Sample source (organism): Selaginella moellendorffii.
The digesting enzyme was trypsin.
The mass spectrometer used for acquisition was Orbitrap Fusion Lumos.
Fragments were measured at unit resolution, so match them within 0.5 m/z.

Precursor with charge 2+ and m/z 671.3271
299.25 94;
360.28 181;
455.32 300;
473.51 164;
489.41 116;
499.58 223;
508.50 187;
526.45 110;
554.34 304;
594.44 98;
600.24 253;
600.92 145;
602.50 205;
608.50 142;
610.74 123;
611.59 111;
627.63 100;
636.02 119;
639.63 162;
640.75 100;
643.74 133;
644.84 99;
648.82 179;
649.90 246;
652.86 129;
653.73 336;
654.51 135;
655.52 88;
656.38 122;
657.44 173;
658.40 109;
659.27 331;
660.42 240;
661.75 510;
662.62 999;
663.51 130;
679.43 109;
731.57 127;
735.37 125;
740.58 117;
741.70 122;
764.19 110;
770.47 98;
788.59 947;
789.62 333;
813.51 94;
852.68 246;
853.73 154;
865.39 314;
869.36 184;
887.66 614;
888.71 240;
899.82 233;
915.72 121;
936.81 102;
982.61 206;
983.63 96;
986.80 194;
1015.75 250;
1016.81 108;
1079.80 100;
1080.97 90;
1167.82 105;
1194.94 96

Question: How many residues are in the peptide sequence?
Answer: 11 residues in total.

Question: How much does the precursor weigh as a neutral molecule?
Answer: 1340.640 Da [(m/z − 1.00728) × 2].

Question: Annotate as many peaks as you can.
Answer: {"360.28": "y(3)", "473.51": "y(4)", "602.50": "y(5)", "731.57": "y(6)", "788.59": "y(7)", "887.66": "y(8)", "1015.75": "y(9)", "508.50": "y(9) 2+", "455.32": "b(3)", "554.34": "b(4)", "740.58": "b(6)", "982.61": "b(8)", "1167.82": "b(10)", "594.44": "b(5)-NH3", "299.25": "a(2)", "526.45": "a(4)", "662.62": "p-H2O 2+", "789.62": "y(7) 13C", "888.71": "y(8) 13C", "983.63": "b(8) 13C", "1016.81": "y(9) 13C"}

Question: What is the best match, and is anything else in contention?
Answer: {"YYQVGEEIGQR": "99%"}

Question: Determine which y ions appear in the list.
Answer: y3, y4, y5, y6, y7, y8 and y9.